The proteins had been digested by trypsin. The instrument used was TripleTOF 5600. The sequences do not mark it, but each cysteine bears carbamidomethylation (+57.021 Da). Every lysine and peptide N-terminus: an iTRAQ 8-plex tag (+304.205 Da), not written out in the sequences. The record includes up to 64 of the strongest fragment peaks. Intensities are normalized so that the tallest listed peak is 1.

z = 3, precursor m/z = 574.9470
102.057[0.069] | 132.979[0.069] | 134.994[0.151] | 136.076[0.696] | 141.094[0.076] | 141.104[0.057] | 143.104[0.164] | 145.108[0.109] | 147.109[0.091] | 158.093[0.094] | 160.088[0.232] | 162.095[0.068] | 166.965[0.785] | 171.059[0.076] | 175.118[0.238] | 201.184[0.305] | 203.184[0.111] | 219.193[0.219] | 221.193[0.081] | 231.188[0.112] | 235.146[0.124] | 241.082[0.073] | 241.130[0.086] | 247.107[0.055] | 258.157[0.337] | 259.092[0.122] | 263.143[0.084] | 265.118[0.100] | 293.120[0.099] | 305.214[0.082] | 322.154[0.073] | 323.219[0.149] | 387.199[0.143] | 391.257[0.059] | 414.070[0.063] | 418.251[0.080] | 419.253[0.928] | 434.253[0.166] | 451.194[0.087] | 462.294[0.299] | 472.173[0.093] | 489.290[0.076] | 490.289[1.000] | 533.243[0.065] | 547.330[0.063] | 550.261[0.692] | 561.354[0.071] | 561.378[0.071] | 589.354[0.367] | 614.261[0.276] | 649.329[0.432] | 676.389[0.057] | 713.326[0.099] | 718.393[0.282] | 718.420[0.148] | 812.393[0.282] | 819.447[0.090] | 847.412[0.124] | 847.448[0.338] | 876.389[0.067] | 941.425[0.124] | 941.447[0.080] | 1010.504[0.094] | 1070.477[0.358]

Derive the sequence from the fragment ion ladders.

The neutral mass calculated from the precursor m/z 574.9470 and charge 3+ is 1721.819 Da.

y series, reading in from the C-terminus, initial value water plus a proton (19.018):
y1 175.118: +156.100 = R
y2 322.154: +147.036 = M(+15.99)
y3 451.194: +129.040 = E
y4 614.261: +163.067 = Y
y5 713.326: +99.065 = V
y6 876.389: +163.063 = Y
The whole peptide (MH+) lies 846.44 above the last y ion, matching residues left unassigned

The b series goes from the N-terminus, and its starting value is a proton (1.007):
b1 419.253: +418.246 = N with the terminal +304.21
b2 490.289: +71.036 = A
b3 589.354: +99.065 = V
b4 718.393: +129.039 = E
b5 847.448: +129.055 = E
b6 1010.504: +163.056 = Y

The peptide NAVEEYVYEM(ox)R is the match, with a theoretical mass of 1721.824 Da.

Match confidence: 0.99
Peak annotations:
mz,ion
175.118,y(1)
322.154,y(2)
451.194,y(3)
614.261,y(4)
713.326,y(5)
876.389,y(6)
419.253,b(1)
490.289,b(2)
589.354,b(3)
718.393,b(4)
847.448,b(5)
1010.504,b(6)
158.093,y(1)-NH3
258.157,y(2)-CH4SO
387.199,y(3)-CH4SO
550.261,y(4)-CH4SO
649.329,y(5)-CH4SO
812.393,y(6)-CH4SO
1070.477,y(8)-CH4SO
391.257,a(1)
462.294,a(2)
819.447,a(5)
241.082,internal-EE-H2O
259.092,internal-EE
136.076,immonium Y